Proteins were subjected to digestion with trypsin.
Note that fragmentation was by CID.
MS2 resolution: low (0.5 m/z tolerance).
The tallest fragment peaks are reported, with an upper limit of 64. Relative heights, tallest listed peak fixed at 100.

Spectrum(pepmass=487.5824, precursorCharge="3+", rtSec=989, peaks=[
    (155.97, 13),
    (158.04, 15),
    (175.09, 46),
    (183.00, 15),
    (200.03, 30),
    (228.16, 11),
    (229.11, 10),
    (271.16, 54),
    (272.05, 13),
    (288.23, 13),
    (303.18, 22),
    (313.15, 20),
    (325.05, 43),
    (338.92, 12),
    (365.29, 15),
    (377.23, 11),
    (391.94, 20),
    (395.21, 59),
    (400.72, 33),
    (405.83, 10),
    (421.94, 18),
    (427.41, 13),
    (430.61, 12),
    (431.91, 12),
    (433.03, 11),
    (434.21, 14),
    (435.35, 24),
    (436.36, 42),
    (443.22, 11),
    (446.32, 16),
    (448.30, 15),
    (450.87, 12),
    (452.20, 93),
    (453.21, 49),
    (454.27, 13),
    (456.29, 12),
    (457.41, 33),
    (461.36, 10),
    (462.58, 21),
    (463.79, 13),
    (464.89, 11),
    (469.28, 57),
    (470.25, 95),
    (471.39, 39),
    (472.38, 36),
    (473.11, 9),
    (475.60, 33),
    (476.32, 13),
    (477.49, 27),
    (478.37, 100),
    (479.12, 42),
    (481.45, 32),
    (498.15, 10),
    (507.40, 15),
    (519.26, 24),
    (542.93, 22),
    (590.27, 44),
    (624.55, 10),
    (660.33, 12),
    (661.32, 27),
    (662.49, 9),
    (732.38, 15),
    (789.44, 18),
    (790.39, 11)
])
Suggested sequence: NKETAGQAAAAATEK, 0.99
PTMs: none
Formula: C59H101N19O24
Monoisotopic mass: 1459.7267 Da
Mass error: -0.9 ppm
Share of listed intensity explained: 18%
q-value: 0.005
Observed mass: 1459.725 Da
Fragment matches: b7^2 at 365.29, y3 at 377.23, b8^2 at 400.72, y9^2 at 430.61, b9^2 at 436.36, y4 at 448.30, b4 at 473.11, b11^2 at 507.40, y5 at 519.26, b12^2 at 542.93, y6 at 590.27, y7 at 661.32, y7 M+1 at 662.49, y8 at 732.38